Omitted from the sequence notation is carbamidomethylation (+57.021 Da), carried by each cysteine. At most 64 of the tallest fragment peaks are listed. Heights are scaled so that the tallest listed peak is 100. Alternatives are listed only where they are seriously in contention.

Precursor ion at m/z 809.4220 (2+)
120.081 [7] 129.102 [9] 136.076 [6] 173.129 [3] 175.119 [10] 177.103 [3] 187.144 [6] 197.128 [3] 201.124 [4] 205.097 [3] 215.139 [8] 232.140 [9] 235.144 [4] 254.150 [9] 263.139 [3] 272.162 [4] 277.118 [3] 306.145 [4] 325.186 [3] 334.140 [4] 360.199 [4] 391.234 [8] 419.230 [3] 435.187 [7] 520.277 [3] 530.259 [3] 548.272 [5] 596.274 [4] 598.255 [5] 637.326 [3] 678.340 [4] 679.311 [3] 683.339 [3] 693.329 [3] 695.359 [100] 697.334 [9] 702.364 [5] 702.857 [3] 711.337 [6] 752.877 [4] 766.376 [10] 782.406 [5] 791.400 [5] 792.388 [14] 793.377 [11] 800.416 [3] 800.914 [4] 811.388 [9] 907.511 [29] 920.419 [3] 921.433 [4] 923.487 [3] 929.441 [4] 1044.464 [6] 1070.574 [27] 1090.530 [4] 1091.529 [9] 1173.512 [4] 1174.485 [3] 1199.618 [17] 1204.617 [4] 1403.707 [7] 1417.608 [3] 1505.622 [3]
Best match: LTGFEYVIPTHQGR
How sure: 0.99
Calculated monoisotopic mass: 1616.8311 Da | Mass error: -1.0 ppm | Backbone bonds with an ion: 10 of 13 | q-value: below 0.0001 | Precursor neutral mass: 1616.829 Da | Order not shown by the fragments: V7-I8, P9-H11
Annotation: immonium F 120.081 | immonium Y 136.076 | y1 175.119 | internal GF-CO 177.103 | a2 187.144 | b2-H2O 197.128 | internal GF 205.097 | b2 215.139 | y2 232.140 | internal YV-CO 235.144 | b3-H2O 254.150 | internal YV 263.139 | b3 272.162 | internal FE 277.118 | internal TGF 306.145 | internal GFE 334.140 | y3 360.199 | a4 391.234 | b4 419.230 | internal TGFE 435.187 | a5 520.277 | b5-H2O 530.259 | b5 548.272 | a6 683.339 | b6-H2O 693.329 | y6 695.359 | y12^2 702.364 | b6 711.337 | y13^2 752.877 | b7-H2O 792.388 | parent-H2O^2 800.416 | parent-NH3^2 800.914 | y8 907.511 | b8 923.487 | y9 1070.574 | y10 1199.618 | y12 1403.707

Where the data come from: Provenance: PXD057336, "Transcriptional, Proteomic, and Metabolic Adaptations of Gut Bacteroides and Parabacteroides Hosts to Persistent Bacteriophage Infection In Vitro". Proteins were proteolysed with trypsin. The mass spectrometer used was Orbitrap Exploris 480, with HCD as the fragmentation method.